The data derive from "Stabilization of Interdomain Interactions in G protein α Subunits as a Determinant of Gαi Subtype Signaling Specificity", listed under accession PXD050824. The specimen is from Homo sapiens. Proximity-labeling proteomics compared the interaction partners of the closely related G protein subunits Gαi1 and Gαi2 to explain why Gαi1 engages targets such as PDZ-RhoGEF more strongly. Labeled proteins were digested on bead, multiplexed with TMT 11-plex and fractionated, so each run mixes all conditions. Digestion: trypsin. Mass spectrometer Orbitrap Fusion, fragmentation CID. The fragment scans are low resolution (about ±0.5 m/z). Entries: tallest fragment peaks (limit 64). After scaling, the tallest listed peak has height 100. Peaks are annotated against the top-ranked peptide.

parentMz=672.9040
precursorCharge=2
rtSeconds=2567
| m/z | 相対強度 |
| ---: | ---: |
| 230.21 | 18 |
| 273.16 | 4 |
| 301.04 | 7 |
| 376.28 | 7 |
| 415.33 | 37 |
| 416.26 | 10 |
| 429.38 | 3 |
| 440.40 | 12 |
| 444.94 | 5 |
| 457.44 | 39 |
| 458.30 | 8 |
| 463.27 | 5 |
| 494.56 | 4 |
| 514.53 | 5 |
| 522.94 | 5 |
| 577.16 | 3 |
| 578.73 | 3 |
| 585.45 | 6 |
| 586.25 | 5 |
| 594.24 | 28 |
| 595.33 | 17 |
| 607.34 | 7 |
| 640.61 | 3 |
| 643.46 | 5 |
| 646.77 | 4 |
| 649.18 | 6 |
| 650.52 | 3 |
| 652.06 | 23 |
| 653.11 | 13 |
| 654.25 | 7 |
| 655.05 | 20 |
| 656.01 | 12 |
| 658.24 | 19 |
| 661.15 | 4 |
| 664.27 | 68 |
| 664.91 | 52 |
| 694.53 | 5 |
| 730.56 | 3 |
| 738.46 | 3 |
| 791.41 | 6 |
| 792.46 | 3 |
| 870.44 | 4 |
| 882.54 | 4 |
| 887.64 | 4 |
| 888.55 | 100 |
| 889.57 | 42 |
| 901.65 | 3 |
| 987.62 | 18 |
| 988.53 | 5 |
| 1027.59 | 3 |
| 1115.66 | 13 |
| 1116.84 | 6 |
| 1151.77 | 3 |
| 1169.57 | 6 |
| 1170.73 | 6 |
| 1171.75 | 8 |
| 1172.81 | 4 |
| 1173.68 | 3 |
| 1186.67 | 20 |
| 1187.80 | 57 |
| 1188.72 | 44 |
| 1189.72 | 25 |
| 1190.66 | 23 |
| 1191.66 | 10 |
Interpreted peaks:
376.28 → y1
463.27 → y2
607.34 → y4
694.53 → y5
791.41 → y6
888.55 → y7
444.94 → y7^2
522.94 → y8^2
301.04 → b1
457.44 → b2
738.46 → b5
882.54 → b7
870.44 → y7-H2O
1027.59 → y8-NH3
440.40 → b2-NH3
273.16 → a1
429.38 → a2
664.27 → parent-H2O^2
458.30 → b2 isotope
792.46 → y6 isotope
889.57 → y7 isotope
Candidate: (+229.16)-ARPPSGSSK(+229.16)
Est. probability: 0.99
Not ruled out: n/a
Modified residues: a TMT 6/10/11-plex tag on the N-terminus and a TMT 6/10/11-plex tag on K9
Monoisotopic mass: 1343.7927 Da
Matched intensity: 37%
Backbone bonds with an ion: 7 of 8
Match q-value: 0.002
Protein's organism: Homo sapiens
Observed mass: 1343.793 Da